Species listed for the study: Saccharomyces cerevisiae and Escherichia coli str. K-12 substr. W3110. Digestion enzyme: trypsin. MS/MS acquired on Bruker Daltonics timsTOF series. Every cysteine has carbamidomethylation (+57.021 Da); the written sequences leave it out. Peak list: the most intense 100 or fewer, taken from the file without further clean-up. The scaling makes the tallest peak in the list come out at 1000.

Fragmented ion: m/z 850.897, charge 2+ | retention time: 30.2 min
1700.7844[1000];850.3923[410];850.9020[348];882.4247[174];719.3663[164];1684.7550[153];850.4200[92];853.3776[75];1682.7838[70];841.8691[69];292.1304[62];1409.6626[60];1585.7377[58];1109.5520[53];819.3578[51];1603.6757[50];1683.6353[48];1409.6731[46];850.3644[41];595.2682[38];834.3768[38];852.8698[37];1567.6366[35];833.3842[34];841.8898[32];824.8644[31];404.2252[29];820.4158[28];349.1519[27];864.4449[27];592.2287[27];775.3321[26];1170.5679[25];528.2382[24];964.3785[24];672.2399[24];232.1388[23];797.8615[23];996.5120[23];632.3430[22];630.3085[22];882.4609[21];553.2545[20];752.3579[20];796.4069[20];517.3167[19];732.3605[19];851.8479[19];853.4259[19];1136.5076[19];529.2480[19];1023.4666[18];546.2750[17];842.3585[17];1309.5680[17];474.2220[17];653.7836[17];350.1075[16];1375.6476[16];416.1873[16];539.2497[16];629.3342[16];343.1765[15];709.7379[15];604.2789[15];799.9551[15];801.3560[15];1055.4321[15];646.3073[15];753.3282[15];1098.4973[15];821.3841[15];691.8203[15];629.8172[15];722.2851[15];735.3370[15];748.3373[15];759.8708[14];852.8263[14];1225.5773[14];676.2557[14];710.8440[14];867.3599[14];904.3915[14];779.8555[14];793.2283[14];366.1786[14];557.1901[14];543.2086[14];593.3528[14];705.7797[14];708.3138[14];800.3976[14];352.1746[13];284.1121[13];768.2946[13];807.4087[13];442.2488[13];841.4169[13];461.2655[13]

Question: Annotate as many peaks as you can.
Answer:
232.1388  y2
404.2252  y4
517.3167  y5
632.3430  y6
719.3663  y7
882.4247  y8
1109.5520  y10
1409.6626  y13
292.1304  b2
349.1519  b3
592.2287  b5
819.3578  b7
546.2750  y10-H2O^2
604.2789  y11-NH3^2
801.3560  b7-H2O
841.8898  prec-H2O^2
1700.7844  prec

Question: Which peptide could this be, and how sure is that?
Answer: YQGQDNIYSDLTAGR
Assignment confidence: 0.99